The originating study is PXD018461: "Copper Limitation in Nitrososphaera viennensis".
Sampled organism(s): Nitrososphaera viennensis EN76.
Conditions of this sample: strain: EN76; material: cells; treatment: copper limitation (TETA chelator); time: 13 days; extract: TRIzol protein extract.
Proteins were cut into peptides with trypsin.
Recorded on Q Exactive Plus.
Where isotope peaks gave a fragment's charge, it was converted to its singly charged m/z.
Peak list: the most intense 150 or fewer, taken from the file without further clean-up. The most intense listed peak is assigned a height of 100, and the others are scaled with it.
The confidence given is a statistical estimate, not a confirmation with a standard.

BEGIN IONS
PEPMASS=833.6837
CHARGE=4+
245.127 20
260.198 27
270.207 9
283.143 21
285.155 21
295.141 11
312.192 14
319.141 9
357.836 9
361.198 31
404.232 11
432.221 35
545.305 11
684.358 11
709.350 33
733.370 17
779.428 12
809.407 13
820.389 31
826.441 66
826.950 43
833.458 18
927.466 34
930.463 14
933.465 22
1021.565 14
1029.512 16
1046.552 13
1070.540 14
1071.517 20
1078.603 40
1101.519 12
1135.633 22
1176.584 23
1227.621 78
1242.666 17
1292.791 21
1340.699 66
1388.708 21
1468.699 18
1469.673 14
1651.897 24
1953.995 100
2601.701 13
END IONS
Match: VLVGGRPVAGDGYFYEPTIISNVGHEMNVLK - probable, 90%
Chemical formula: C151H235N39O44S | Calculated mass: 3330.7071 Da | Precursor mass error: -0.4 ppm | Share of listed intensity explained: 40% | Bond coverage: 9 of 30 | Protein match: Succinate-semialdehyde dehydrogenase (gabD, A0A060HQR8) | Measured neutral mass: 3330.706 Da | Order taken from the database: V1-G10, Y13-F14, Y15-E16, P17-I19, S21-V23, G24-V29, L30-K31
Fragment assignments:
260.198 → y2
312.192 → int(PTI)
809.407 → y21^3
826.441 → y15^2
826.950 → y15^2 iso1
927.466 → y8
1021.565 → b11
1078.603 → b12
1227.621 → y11
1340.699 → y12
1388.708 → b14
1651.897 → y15